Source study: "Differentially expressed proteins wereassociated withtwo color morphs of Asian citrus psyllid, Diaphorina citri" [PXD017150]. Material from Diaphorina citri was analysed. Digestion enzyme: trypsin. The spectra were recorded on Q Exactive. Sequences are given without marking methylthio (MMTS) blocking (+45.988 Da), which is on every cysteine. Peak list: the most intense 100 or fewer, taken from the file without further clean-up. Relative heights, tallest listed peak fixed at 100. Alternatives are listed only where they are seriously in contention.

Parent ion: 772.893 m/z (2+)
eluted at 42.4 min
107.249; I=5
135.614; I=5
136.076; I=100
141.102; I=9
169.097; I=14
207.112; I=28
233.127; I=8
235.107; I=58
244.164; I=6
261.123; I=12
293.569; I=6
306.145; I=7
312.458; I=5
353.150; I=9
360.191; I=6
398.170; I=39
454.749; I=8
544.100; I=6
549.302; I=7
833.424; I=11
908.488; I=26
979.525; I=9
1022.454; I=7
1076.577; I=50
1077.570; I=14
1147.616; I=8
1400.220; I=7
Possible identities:
* YAYAPAPYVYAAPK (almost certain)
Modifications: none; Formula: C77H105N15O19; Theoretical neutral mass: 1543.7711 Da; Bonds covered: 7 of 13; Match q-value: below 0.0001; Protein's organism: Diaphorina citri; Precursor neutral mass: 1543.771 Da
Labelled peaks: y2 244.164, y5 549.302, y8 908.488, y8(2+) 454.749, y9 979.525, y10 1076.577, y11 1147.616, b2 235.107, b3 398.170, a2 207.112, internal AP-CO 141.102, internal AP 169.097, internal PY-CO 233.127, internal PY 261.123, internal AYA 306.145, internal PYV 360.191, imm Y 136.076